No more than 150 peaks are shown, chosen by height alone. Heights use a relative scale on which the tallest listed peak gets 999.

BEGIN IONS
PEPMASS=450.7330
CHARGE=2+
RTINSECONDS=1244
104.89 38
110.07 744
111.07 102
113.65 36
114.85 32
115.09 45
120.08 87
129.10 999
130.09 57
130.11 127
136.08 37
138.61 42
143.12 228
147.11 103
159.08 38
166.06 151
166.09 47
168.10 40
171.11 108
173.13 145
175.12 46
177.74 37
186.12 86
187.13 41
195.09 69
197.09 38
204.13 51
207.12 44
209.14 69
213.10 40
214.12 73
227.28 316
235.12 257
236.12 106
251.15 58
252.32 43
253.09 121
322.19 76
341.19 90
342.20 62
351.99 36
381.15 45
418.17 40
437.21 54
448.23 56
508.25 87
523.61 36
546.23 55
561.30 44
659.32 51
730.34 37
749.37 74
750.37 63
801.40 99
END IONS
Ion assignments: 110.07 -> imm H, 143.12 -> a2, 171.11 -> b2, 111.07 -> imm H iso1, 801.40 -> y7, 120.08 -> imm F, 322.19 -> internal-ALH, 546.23 -> y4, 659.32 -> y5, 166.09 -> y1, 381.15 -> internal-HDQ, 730.34 -> y6
Putative peptide: VAALHDQF
Assignment confidence: favoured, 80%
Neutral mass: 899.451 Da

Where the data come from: Proteins were cut into peptides with trypsin. The data were collected using HCD fragmentation.